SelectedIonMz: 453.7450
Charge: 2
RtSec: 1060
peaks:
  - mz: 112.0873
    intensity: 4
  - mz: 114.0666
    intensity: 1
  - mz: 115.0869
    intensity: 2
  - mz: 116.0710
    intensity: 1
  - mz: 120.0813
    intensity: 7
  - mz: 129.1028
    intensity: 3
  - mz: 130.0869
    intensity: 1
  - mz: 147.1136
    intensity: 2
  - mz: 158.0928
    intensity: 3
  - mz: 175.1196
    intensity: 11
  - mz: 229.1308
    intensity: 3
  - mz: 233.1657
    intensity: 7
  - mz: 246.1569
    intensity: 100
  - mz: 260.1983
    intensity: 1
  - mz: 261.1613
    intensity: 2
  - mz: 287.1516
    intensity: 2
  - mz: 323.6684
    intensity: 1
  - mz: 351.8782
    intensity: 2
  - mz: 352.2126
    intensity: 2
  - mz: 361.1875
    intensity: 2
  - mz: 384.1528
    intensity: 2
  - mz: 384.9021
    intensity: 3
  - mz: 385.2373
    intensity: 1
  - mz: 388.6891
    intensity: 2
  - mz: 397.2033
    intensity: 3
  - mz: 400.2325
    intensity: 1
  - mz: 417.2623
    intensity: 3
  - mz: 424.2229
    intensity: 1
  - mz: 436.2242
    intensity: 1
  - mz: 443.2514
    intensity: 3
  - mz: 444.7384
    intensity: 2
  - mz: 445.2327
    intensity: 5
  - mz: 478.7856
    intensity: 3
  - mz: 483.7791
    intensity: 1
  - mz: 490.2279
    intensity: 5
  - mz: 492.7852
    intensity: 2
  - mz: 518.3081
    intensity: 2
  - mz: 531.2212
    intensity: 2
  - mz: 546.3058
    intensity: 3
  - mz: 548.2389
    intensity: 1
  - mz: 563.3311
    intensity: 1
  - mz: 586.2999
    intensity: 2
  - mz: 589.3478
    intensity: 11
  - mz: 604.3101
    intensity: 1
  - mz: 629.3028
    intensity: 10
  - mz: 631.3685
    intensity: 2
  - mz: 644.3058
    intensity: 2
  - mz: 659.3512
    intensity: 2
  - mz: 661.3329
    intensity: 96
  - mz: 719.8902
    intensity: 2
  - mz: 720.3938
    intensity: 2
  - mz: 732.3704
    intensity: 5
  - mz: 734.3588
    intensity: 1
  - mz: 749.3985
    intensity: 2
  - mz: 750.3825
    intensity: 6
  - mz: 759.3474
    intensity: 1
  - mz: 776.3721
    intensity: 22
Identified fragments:
mz,ion
175.1196,y1
246.1569,y2
361.1875,y3
490.2279,y4
323.6684,y5 2+
397.2033,y6 2+
261.1613,b2
417.2623,b3
546.3058,b4
661.3329,b5
732.3704,b6
158.0928,y1-NH3
229.1308,y2-NH3
629.3028,y5-NH3
776.3721,y6-NH3
388.6891,y6-NH3 2+
400.2325,b3-NH3
644.3058,b5-NH3
233.1657,a2
518.3081,a4
444.7384,parent-H2O 2+
445.2327,parent-NH3 2+
112.0873,imm(R-NH3)
120.0813,imm(F)
Suggested sequence: IFREDAR
P(correct): 99%
PTMs: none
Molecular formula: C39H63N13O12
Error: +3.9 ppm
Backbone bonds with an ion: 6 of 6
Precursor neutral mass: 905.475 Da
Peptide ends: one end was not made by the enzyme
Stretches of unproven order: none

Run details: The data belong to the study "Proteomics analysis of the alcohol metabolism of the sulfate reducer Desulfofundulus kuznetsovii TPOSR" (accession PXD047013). Taxon: Desulfofundulus sp. TPOSR. Recorded for this sample: strain: TPOSR (DSM 110707); genome: GCF_011393055.1; material: cells; treatment: lactate (20 mM) as electron donor; time: mid-exponential phase. Digestion was done with trypsin. Spectra were acquired by HCD fragmentation; the instrument was Orbitrap Exploris 480.